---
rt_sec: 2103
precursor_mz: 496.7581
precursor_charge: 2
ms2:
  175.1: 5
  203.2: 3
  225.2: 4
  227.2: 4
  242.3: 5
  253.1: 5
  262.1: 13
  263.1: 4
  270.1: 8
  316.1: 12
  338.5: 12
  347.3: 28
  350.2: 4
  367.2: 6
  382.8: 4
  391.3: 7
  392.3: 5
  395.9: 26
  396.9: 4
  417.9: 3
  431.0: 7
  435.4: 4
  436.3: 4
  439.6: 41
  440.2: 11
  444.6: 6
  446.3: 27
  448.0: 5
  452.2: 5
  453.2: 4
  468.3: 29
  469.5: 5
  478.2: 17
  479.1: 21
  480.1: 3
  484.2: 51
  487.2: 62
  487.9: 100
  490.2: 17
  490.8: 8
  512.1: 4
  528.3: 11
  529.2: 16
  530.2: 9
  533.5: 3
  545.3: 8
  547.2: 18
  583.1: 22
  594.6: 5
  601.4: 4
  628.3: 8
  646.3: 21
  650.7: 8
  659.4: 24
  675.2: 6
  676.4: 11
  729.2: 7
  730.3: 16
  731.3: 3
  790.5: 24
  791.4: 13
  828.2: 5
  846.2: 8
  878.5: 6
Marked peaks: 175.1 -> a2 | 203.2 -> b2 | 316.1 -> b3-H2O | 347.3 -> y3 | 395.9 -> y7++ | 439.6 -> y8++ | 446.3 -> y4 | 487.9 -> precursor-H2O++ | 529.2 -> b5-H2O | 547.2 -> b5 | 628.3 -> b6-H2O | 646.3 -> b6 | 659.4 -> y6 | 730.3 -> b7-NH3 | 731.3 -> b7-NH3 isotope | 790.5 -> y7 | 791.4 -> y7 isotope
Top hit: DSMNVVTVK (confidence 0.99)
PTMs: none
Calculated monoisotopic mass: 991.5008 Da
Precursor mass error: +0.8 ppm
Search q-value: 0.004
From protein: Penicillin-binding protein 1A (SAMN02745229_03922, A0A1M6FJS9)
Position in protein: 535-543
Protein's organism: Butyrivibrio fibrisolvens
Precursor neutral mass: 991.502 Da
Residues the ladder does not order: N4-V5, T7-K9

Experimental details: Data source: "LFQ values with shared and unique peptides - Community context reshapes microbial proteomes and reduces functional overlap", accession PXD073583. Cell pellets sonicated, proteins separated by SDS-PAGE with in-gel digestion, or S-Trap plus basic pH reversed-phase fractionation for pairwise pellets; supernatants enriched with StrataClean beads then gel. C18 nanoLC, CID data-dependent MS/MS on LTQ Orbitrap, Velos Pro or Elite. Experimental condition: medium: YCFA medium. Protein digestion was performed with trypsin. Fragmentation | CID. MS2 resolution: low (0.5 m/z tolerance).